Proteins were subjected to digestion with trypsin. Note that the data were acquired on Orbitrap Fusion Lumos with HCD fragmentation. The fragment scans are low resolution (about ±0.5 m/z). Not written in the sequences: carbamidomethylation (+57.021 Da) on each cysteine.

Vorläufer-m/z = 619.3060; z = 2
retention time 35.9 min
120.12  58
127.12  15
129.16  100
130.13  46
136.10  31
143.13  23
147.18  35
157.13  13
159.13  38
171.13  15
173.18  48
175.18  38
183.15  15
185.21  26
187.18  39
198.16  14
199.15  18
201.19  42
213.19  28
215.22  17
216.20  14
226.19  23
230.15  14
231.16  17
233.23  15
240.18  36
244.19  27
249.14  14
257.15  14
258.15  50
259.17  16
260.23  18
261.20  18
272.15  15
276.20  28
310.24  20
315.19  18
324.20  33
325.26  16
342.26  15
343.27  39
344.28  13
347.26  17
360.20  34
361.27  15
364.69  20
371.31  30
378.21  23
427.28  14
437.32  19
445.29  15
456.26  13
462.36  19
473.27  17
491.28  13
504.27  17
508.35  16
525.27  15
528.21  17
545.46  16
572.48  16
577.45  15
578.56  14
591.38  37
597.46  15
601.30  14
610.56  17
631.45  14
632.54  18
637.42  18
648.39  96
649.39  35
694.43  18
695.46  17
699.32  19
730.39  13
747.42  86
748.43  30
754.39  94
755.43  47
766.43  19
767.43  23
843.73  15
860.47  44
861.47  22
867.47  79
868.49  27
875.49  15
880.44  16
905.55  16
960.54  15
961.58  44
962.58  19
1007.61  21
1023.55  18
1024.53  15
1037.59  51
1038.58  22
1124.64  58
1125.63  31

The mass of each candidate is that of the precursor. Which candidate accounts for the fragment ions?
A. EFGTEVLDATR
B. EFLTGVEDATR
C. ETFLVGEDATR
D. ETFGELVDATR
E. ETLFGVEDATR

C, ETFLVGEDATR. How many b and y ions does each candidate match? 6 for A, 9 for B, 15 for C, 10 for D and 12 for E.

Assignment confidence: 99%
Matched peaks:
imm. F: 120.12
y1-H2O: 157.13
y1: 175.18
b2-H2O: 213.19
b2: 231.16
y2: 276.20
y3: 347.26
b3-H2O: 360.20
b3: 378.21
y4-NH3: 445.29
y4: 462.36
b4-H2O: 473.27
b4: 491.28
y9++: 504.27
y5: 591.38
precursor-H2O++: 610.56
y6: 648.39
y6 isotope: 649.39
y7-NH3: 730.39
y7: 747.42
y7 isotope: 748.43
y8: 860.47
y8 isotope: 861.47
y9: 1007.61